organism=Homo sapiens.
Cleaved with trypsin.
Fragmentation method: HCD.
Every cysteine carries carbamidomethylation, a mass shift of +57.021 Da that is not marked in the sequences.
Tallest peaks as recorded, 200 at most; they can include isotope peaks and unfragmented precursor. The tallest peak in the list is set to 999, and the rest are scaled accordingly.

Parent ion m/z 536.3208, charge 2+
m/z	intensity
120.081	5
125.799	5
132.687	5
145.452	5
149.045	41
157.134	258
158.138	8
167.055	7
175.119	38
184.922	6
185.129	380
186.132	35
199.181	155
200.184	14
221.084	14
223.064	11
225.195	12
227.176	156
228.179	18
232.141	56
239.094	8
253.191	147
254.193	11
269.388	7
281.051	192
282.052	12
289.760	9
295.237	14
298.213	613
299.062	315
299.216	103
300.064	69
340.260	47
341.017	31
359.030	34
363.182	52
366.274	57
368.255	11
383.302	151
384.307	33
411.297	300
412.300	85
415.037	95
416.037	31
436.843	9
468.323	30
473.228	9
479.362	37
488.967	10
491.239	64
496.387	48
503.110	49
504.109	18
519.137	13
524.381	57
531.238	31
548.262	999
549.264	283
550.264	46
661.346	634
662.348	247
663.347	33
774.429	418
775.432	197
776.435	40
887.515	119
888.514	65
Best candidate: ALILLGQMGR
Certainty: very high
Modified residues: none; Intensity explained: 81%; Protein: Interferon alpha-10 (IFNA10, P01566); Position in protein: 37-46; Precursor neutral mass: 1070.627 Da; Order not shown by the fragments: A1-L2
Peak assignments: y5 (548.26) | y6 (661.35) | b3 (298.21) | y7 (774.43) | b2 (185.13) | b4 (411.30) | y5 13C (549.26) | a2 (157.13) | y6 13C (662.35) | y7 13C (775.43) | int LI (227.18) | int LI-CO (199.18) | a4 (383.30) | y8 (887.52) | b3 13C (299.22) | b4 13C (412.30) | y8 13C (888.51) | y4 (491.24) | b5 (524.38) | y2 (232.14) | y3 (363.18) | a5 (496.39) | int LIL (340.26) | y5 13C2 (550.26) | y7 13C2 (776.44) | y1 (175.12) | b2 13C (186.13) | y6 13C2 (663.35) | a4 13C (384.31) | y5-NH3 (531.24) | int LI 13C (228.18) | int LI-CO 13C (200.18) | y4-H2O (473.23) | a2 13C (158.14)